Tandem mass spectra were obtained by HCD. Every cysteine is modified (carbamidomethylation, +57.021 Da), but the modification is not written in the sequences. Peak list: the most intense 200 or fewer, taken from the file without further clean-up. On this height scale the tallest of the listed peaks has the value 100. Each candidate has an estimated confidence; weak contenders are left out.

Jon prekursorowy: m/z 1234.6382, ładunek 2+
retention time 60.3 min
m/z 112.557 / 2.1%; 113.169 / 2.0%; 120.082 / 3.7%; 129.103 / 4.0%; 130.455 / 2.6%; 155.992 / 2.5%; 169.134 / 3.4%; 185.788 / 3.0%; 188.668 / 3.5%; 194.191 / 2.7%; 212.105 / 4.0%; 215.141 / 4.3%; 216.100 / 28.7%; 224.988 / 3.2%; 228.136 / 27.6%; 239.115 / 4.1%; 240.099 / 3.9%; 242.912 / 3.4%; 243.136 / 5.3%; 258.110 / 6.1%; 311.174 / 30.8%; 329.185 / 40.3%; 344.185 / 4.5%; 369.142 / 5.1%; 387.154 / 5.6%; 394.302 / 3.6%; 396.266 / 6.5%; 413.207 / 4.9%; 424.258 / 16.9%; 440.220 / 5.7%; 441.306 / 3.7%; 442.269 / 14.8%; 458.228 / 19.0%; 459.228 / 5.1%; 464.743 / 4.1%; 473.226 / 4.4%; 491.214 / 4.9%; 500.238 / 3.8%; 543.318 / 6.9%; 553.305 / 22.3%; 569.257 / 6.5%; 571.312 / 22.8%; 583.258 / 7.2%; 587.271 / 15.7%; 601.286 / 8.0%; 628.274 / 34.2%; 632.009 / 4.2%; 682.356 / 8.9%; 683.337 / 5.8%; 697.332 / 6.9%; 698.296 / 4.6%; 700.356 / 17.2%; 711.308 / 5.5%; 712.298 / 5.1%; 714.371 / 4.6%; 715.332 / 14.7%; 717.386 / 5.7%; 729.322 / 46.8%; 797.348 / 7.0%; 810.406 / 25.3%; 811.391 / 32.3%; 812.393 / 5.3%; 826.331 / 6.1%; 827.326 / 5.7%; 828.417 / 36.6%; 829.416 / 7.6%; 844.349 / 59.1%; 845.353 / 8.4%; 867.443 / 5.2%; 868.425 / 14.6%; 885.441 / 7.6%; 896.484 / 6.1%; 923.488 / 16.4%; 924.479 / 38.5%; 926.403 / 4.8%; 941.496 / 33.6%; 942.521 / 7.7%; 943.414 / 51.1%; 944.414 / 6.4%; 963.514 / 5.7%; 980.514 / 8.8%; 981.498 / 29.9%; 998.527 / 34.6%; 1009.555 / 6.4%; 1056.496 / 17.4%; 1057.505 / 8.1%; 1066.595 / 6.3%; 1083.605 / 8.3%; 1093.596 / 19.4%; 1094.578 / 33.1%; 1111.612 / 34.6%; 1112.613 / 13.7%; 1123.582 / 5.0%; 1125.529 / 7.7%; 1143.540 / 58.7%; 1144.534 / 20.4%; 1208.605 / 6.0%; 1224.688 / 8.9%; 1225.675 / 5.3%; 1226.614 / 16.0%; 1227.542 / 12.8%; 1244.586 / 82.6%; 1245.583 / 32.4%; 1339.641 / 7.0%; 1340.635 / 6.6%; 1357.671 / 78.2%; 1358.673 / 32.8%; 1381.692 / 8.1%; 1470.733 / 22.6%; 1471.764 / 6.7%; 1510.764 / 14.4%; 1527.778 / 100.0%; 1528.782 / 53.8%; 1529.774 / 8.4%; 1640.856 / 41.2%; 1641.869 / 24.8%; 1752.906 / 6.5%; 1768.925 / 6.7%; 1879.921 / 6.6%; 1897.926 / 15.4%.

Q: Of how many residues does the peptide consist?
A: It has 22 residues.

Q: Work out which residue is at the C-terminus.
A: Residue: glutamine (Q).

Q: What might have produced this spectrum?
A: INTLEEQLGLLTSIVDTHNTEQ (prob. 0.99)

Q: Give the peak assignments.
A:
- int. TL, 215.141
- int. NT, 216.100
- b2+, 228.136
- int. TH, 239.115
- int. LE, 243.136
- y2-H2O+, 258.110
- b3-H2O+, 311.174
- b3+, 329.185
- int. TLE, 344.185
- int. EEQ-H2O, 369.142
- int. EEQ, 387.154
- b4-H2O+, 424.258
- b4+, 442.269
- int. NTLE, 458.228
- int. NTLE isotope, 459.228
- int. TLEE, 473.226
- y4+, 491.214
- int. LEEQ, 500.238
- a5+, 543.318
- b5-H2O+, 553.305
- b5+, 571.312
- y5+, 628.274
- b6-NH3+, 683.337
- b6+, 700.356
- y6-H2O+, 711.308
- y6-NH3+, 712.298
- y6+, 729.322
- b7-H2O+, 810.406
- b7-NH3+, 811.391
- b7-NH3+ isotope, 812.393
- y7-H2O+, 826.331
- b7+, 828.417
- b7+ isotope, 829.416
- y7+, 844.349
- y7+ isotope, 845.353
- b8-H2O+, 923.488
- b8-NH3+, 924.479
- y8-NH3+, 926.403
- b8+, 941.496
- y8+, 943.414
- y8+ isotope, 944.414
- b9-H2O+, 980.514
- b9-NH3+, 981.498
- b9+, 998.527
- y9+, 1056.496
- y9+ isotope, 1057.505
- a10+, 1083.605
- b10-H2O+, 1093.596
- b10-NH3+, 1094.578
- b10+, 1111.612
- b10+ isotope, 1112.613
- y10-H2O+, 1125.529
- y10+, 1143.540
- y10+ isotope, 1144.534
- b11+, 1224.688
- y11+, 1244.586
- y11+ isotope, 1245.583
- y12+, 1357.671
- y12+ isotope, 1358.673
- y14-NH3+, 1510.764
- y14+, 1527.778
- y14+ isotope, 1528.782
- y14+ 2nd isotope, 1529.774
- y15+, 1640.856
- y15+ isotope, 1641.869
- y16+, 1768.925

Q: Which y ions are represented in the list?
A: y4, y5, y6, y7, y8, y9, y10, y11, y12, y14, y15 and y16.

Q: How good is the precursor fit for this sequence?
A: The theoretical m/z is 1234.6294, which gives an error of +7.1 ppm.

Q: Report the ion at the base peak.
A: The ion y14+ accounts for m/z 1527.778: the last 14 residues (GLLTSIVDTHNTEQ), charge 1+.